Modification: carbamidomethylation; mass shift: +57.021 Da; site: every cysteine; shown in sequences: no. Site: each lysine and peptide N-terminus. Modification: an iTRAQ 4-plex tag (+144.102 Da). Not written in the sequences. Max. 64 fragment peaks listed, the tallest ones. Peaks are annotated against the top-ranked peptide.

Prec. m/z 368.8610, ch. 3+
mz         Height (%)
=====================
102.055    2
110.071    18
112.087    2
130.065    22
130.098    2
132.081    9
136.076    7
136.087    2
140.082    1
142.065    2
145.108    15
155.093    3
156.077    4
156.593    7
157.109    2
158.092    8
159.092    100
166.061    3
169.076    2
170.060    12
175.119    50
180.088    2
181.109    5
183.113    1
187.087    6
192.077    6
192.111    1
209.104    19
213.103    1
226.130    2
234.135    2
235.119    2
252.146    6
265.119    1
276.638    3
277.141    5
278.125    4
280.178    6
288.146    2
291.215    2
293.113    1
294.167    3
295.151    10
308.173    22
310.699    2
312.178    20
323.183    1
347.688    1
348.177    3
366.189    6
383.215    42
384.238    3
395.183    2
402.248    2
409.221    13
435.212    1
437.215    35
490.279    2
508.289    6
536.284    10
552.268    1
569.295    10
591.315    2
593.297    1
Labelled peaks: y1 (175.12), y2 (312.18), y2 2+ (156.59), y3 (383.22), y3 2+ (192.11), y4 (569.30), b1 (308.17), b2 (437.22), b3 (536.28), y1-H2O (157.11), y1-NH3 (158.09), y2-H2O (294.17), y2-NH3 (295.15), y3-NH3 (366.19), y4-NH3 (552.27), y4-NH3 2+ (276.64), a1 (280.18), a2 (409.22), a3 (508.29), AH-CO internal (181.11), AH internal (209.10), WAH internal (395.18), Imm-E (102.06), Imm-H (110.07), Imm-R-NH3 (112.09), Imm-Y (136.08), Imm-W (159.09), tag ion (145.11)
Peptide call: YEVWAHR (high)
Modifications: only the fixed ones | Elemental formula: C49[13C]3H73N14[15N]O12 | Calculated mass: 1103.5634 Da | Matched intensity: 77% | Cleavages seen: 6 of 6 | From protein: Alpha-mannosidase 2C1 (Man2c1, Q91W89) | Position in protein: 847-853 | Stretches of unproven order: none

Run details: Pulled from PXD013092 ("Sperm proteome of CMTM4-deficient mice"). Sample origin: Mus musculus. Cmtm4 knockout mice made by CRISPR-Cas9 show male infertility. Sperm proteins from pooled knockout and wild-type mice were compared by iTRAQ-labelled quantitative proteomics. Recorded for this sample: material: sperm; itraq mix: Cmtm4 knockout and wild type. The sample was digested using trypsin. Mass spectrometer used: Q Exactive.